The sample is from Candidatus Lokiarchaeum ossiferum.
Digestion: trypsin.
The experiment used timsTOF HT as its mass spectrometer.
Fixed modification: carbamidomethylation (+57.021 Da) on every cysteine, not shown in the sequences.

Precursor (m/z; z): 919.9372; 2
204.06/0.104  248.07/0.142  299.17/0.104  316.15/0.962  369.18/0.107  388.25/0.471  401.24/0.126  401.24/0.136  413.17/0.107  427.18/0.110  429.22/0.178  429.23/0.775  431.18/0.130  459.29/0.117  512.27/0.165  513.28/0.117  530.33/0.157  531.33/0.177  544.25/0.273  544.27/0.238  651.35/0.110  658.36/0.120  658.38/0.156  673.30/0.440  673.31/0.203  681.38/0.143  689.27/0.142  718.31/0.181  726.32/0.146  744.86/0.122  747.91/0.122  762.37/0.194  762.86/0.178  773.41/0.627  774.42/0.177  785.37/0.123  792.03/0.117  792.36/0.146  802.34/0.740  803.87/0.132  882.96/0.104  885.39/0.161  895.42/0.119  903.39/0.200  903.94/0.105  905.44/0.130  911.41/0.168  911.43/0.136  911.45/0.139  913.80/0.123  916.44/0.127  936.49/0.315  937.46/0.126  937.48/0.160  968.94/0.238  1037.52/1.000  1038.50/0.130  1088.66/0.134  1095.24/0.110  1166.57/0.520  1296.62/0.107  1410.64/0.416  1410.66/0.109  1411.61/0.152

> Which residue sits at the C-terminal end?
K, lysine.

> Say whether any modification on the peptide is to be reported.
No reportable modification.

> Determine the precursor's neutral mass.
Computed: 1837.860 Da. Method: (m/z − 1.00728) × 2.

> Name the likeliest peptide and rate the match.
#1 SDLIDEETYDQAAIQK, 0.99

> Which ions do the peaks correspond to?
mz,ion
316.15,b3
388.25,y3
401.24,a4
429.23,b4
459.29,y4
530.33,y5
544.27,b5
658.38,y6
673.30,b6
762.37,y13++
773.41,y7
802.34,b7
885.39,b8-H2O
903.39,b8
911.43,precursor-NH3++
936.49,y8
1037.52,y9
1166.57,y10
1410.64,y12

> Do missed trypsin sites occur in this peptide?
The peptide contains none.